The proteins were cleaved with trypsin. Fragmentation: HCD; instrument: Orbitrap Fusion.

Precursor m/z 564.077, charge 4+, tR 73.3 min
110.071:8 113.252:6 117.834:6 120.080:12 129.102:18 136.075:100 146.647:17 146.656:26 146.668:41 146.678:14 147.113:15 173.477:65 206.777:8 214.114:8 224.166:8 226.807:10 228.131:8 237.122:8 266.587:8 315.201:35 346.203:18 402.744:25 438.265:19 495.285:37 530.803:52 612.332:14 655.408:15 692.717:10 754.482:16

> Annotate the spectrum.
{"y1": 147.113, "y3": 315.201, "y6": 655.408, "y7": 754.482, "b6++": 346.203, "b7++": 402.744, "b8++": 438.265, "b9++": 495.285, "b10++": 530.803, "b11++": 612.332, "y1-H2O": 129.102, "imm(H)": 110.071, "imm(Y)": 136.075}

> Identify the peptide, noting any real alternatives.
NRHGLLLANAYIYVVQLPAK - 99%

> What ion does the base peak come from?
At m/z 136.075 the ion is imm(Y), which denotes the immonium ion of tyrosine.

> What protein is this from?
Neural cell adhesion molecule L1 (L1CAM, P32004), residues 408 to 427.

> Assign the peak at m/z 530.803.
Identity of m/z 530.803: b10++ - the first 10 residues (NRHGLLLANA), charge 2+.